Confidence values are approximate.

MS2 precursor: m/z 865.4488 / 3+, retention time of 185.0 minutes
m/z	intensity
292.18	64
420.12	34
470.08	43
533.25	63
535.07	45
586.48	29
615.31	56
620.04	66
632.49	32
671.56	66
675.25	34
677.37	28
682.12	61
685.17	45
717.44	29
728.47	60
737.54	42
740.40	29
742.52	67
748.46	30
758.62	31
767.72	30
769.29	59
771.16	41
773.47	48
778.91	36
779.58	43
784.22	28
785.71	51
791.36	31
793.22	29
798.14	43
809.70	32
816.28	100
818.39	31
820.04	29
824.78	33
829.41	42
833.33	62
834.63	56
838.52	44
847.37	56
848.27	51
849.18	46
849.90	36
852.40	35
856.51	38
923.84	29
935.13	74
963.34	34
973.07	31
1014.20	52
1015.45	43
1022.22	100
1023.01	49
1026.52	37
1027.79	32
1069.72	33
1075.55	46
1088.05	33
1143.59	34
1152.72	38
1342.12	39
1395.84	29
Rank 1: [TMT6plex]-TVGAGLNNLGNTC[Carbamidomethyl]FLNSVLQC[Carbamidomethyl]L 0.90
Molecular formula: C108[13C]4H185N30[15N]O35S2; Error: +1.9 ppm; Explained intensity: 20%; Bonds covered: 9 of 21; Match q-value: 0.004; Protein match: ubiquitinyl hydrolase 1 (PAPYR_9203, A0ABQ8UD28); Protein positions: 76-97; Species: Paratrimastix pyriformis; Measured neutral mass: 2593.325 Da; Order not shown by the fragments: T1-G5, L9-T12, C13-F14, N16-V18, C21-L22
Assigned peaks: 292.18 -> y2 | 420.12 -> y3 | 533.25 -> y4 | 615.31 -> b5 | 671.56 -> b12²⁺ | 728.47 -> b6 | 742.52 -> b13-H2O²⁺ | 820.04 -> y14²⁺ | 824.78 -> b14²⁺ | 833.33 -> y7 | 1088.05 -> b19²⁺

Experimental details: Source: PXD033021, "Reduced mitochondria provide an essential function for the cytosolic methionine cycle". The sample was obtained from Paratrimastix pyriformis. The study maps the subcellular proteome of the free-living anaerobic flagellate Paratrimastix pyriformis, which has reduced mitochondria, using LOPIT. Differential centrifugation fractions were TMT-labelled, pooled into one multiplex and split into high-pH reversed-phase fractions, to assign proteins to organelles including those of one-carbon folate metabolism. Sample conditions: material: cells; tmt channels: differential centrifugation subcellular fractions (LOPIT). Digestion protease: trypsin. The spectra come from Orbitrap Fusion, and fragmentation was by CID. Low-resolution MS/MS; allow 0.5 m/z on fragment masses.